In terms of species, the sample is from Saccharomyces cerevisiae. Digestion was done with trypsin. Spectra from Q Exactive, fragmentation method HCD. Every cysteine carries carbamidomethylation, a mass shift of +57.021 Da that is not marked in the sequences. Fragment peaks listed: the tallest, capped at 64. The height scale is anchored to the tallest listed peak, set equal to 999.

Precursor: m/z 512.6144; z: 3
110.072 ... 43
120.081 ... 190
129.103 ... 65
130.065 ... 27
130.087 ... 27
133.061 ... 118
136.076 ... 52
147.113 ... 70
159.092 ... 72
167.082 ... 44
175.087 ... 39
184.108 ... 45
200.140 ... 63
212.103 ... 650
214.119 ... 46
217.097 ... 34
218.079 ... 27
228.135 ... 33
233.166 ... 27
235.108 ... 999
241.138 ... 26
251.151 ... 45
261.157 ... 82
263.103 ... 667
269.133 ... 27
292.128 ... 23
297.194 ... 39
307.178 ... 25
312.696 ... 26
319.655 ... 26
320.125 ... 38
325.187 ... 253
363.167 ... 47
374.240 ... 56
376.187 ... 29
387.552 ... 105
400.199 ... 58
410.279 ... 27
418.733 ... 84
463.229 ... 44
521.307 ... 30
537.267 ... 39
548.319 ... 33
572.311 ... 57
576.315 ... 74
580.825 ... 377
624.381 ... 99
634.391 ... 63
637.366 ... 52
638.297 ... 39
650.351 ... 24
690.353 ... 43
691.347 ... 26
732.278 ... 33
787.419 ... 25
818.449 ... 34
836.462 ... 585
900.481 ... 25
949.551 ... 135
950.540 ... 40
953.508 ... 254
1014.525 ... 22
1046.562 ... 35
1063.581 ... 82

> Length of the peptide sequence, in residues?
A total of 13 residues.

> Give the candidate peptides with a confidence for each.
DFLPNLPDLHLNK, very high

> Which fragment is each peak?
147.113 y1
261.157 y2
374.240 y3
624.381 y5
312.696 y5^2
836.462 y7
418.733 y7^2
949.551 y8
1063.581 y9
580.825 y10^2
387.552 y10^3
637.366 y11^2
263.103 b2
376.187 b3
129.103 y1-18
130.087 y1-17
818.449 y7-18
1046.562 y9-17
572.311 y10-17^2
235.108 a2
184.108 PN-28 internal
200.140 NL-28 internal
212.103 PN internal
228.135 NL internal
251.151 LH internal
325.187 LPN internal
463.229 PDLH internal
537.267 PNLPD internal
576.315 PDLHL internal
650.351 PNLPDL internal
690.353 PDLHLN internal
110.072 Imm-H
120.081 Imm-F